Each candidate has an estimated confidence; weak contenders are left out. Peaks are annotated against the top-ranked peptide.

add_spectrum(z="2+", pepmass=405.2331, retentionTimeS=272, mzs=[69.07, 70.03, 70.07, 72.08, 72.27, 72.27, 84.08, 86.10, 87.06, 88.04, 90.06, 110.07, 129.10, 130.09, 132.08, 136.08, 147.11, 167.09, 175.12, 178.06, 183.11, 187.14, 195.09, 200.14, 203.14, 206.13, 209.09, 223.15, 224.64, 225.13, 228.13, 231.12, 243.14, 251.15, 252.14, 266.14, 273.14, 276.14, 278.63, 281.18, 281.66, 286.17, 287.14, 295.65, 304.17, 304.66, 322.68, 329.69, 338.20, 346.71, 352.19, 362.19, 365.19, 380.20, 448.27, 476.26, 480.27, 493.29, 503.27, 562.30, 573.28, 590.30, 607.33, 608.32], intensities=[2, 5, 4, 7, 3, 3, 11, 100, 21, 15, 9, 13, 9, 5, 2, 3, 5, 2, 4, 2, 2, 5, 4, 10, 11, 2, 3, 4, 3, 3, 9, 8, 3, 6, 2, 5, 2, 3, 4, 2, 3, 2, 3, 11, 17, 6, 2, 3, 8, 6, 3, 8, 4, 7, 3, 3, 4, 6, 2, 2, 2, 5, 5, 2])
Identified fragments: 90.06 y1; 203.14 y2; 243.14 b2; 380.20 b3; 493.29 b4; 607.33 b5; 304.17 b5²⁺; 225.13 b2-H2O; 362.19 b3-H2O; 476.26 b4-NH3; 590.30 b5-NH3; 295.65 b5-NH3²⁺; 352.19 b6-NH3²⁺; 87.06 a1; 200.14 int IN-CO; 223.15 int HI-CO; 228.13 int IN; 251.15 int HI; 365.19 int HIN; 84.08 K-NH3 immonium; 86.10 L/I immonium; 110.07 H immonium
Top candidate: NKHINLA (0.90)
Elemental formula: C35H60N12O10
Calculated mass: 808.4555 Da
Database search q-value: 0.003
From protein: Orotate phosphoribosyltransferase (Modular protein) (NITMOv2_4558, A0A0K2GK03)
Measured neutral mass: 808.452 Da
Cleavage: one end was not made by the enzyme

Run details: The biological source of the sample is Nitrospira moscoviensis. The sample: run type: fraction series; strain: M-1; genome: NZ_CP011801.1; material: cells; medium: NOB mineral salts medium with nitrite; setting: membrane bioreactor, steady state; extract: soluble protein fraction, high pH reversed-phase fractionated; fraction: high pH fraction 2. Digested with trypsin. The mass spectrometer was Q Exactive.